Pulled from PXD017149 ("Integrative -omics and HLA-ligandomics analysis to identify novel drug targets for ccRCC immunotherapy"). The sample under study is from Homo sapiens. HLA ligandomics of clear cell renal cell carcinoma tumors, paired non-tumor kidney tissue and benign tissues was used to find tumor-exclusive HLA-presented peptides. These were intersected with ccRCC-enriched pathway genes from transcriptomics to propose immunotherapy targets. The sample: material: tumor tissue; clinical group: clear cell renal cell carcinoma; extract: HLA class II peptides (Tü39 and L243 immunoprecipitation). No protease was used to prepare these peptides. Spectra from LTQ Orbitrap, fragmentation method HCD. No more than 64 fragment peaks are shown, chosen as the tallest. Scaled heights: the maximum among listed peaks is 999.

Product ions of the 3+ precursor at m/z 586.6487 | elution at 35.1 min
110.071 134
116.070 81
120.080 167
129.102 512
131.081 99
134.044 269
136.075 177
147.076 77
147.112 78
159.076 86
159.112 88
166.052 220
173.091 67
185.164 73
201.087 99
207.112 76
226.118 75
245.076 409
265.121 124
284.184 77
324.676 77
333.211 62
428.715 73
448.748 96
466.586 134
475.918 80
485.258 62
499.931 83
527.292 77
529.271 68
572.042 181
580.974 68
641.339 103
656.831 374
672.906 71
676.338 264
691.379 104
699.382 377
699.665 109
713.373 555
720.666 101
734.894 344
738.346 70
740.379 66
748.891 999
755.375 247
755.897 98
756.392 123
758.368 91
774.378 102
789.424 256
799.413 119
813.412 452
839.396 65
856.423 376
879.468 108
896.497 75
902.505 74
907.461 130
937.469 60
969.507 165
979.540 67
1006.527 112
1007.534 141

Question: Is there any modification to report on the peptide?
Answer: Negative.

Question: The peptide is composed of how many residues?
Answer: The peptide has 16 residues.

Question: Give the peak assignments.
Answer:
147.112  y1 +K
333.211  y3 +SV
527.292  y5 +GH
641.339  y6 +N
755.375  y7 +N
856.423  y8 +T
428.715  y8++
969.507  y9 +L
485.258  y9++
159.076  b2 +SA
529.271  b5 +NKQ
676.338  b6 +F
789.424  b7 +L
902.505  b8 +L
129.102  y1-H2O
738.346  y7-NH3
839.396  y8-NH3
734.894  y13-NH3++
131.081  a2
580.974  precursor-NH3+++
879.468  precursor++
110.071  H immonium
120.080  F immonium

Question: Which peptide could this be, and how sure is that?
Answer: SANKQFLLTNNGHSVK
Est. probability: 99%
Other possibilities: none

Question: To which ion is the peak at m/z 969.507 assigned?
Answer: m/z 969.507 is identified as y9, representing the last 9 residues (LTNNGHSVK), charge 1+.

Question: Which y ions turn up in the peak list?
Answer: y1, y3, y5, y6, y7, y8 and y9.

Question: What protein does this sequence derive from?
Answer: Carbonic anhydrase 12 (CA12, O43570), residues 82 to 97.

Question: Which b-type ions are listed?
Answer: b2, b5, b6, b7 and b8.